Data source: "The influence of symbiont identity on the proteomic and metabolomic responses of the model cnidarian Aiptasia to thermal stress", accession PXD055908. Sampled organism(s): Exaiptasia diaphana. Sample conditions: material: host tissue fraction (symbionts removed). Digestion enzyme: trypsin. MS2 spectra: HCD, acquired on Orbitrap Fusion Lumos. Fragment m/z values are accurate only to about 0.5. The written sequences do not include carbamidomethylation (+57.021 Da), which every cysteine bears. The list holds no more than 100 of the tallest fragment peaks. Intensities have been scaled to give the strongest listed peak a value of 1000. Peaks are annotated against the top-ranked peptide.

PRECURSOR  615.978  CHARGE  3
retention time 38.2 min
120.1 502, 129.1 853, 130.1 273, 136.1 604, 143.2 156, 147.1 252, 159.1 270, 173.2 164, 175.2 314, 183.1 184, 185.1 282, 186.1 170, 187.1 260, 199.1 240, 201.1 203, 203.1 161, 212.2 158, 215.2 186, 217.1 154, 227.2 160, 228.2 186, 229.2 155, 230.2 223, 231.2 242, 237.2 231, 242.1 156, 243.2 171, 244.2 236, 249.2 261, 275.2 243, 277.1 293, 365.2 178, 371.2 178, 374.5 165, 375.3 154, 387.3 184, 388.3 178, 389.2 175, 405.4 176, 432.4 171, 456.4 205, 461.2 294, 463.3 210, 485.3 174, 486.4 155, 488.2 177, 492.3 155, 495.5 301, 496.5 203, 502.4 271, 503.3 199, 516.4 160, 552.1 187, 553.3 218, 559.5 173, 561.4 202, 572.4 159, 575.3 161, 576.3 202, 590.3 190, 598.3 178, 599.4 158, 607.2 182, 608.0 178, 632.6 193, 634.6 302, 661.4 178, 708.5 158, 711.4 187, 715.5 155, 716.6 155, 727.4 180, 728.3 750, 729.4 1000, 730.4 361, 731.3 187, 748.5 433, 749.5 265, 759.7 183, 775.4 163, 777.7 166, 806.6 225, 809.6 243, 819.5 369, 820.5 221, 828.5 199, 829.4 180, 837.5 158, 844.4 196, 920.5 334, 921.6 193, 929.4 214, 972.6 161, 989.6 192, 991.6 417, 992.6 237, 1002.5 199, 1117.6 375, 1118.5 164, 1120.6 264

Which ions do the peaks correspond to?
b2 (129.1), imm Y (136.1), imm F (120.1), y7 (748.5), y10 (991.6), y8 (819.5), y9 (920.5), y12++ (634.6), y4 or y9++ (461.2), y7 isotope (749.5), y11 (1120.6), y1 (147.1), y2 (275.2), y10 isotope (992.6), b3 (230.2), y8 isotope (820.5), y9 isotope (921.6), y14++ (727.4), y6 (661.4), y5-H2O (572.4), b8-H2O (837.5)

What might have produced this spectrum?
AGTYSVFEATASAESVKK
Conf.: firm

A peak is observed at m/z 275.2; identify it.
m/z 275.2 is y2: the last 2 residues (KK), charge 1+.